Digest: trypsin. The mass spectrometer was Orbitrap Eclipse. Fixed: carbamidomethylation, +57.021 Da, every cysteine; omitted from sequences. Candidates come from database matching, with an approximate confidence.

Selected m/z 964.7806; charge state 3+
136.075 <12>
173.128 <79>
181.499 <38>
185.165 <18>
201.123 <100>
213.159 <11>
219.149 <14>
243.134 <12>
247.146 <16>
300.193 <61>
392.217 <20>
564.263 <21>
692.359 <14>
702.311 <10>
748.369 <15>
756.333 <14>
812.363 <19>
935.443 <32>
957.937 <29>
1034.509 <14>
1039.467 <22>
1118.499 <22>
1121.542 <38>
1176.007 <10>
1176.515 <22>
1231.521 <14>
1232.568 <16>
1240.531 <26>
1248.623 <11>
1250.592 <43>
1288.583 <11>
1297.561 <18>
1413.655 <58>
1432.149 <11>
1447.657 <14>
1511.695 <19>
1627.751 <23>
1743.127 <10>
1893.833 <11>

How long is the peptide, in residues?
Residues: 27.

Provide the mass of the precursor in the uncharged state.
Computed: 2891.320 Da. Method: (m/z − 1.00728) × 3.

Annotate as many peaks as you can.
392.217 y_4
564.263 y_6 +GD
692.359 y_7 +K
935.443 y_9 +NE
1034.509 y_10 +V
1121.542 y_11 +S
1250.592 y_12 +E
1413.655 y_13 +Y
1627.751 y_15 +DV
957.937 y_18^2 +GTE
1039.467 y_19^2 +Y
1118.499 y_21^2 +GT
1176.007 y_22^2 +D
1240.531 y_23^2 +E
201.123 b_2 +TV
300.193 b_3 +V
1232.568 y_12-H2O
1231.521 y_23-H2O^2
1288.583 y_24-NH3^2
173.128 a_2
185.165 internal VL-CO
213.159 internal VL
243.134 internal LE
136.075 Y immonium
1176.515 y_22^2+i

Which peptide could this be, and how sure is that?
TVVLEDGTYGTEDVYESVNEKGDSSAK
Match probability: 99%
Other contenders: none in contention